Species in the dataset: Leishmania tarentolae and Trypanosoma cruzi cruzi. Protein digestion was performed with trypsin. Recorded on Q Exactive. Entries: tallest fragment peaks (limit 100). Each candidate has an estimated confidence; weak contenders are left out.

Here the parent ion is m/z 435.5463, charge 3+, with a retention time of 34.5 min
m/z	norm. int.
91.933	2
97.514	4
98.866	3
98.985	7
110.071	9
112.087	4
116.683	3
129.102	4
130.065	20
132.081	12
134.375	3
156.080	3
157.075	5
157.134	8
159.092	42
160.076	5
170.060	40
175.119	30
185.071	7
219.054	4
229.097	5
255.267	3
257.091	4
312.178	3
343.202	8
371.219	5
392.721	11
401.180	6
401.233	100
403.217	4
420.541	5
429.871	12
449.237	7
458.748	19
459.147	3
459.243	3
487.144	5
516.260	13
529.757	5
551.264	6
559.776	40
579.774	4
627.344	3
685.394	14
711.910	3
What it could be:
- WSDDPVRHHR | high, 99%
Mods: none
Monoisotopic mass: 1303.6170 Da
Matched intensity: 59%
Cleavages seen: 7 of 9
Neutral mass: 1303.617 Da
Identified fragments: imm(H) at 110.07, imm(R-17) at 112.09, imm(W) at 159.09, y1 at 175.12, y2 at 312.18, y6-17^2+ at 392.72, y6^2+ at 401.23, prec-17^3+ at 429.87, y3 at 449.24, y7^2+ at 458.75, y8^2+ at 516.26, y9-17^2+ at 551.26, y9^2+ at 559.78, PVRHH internal at 627.34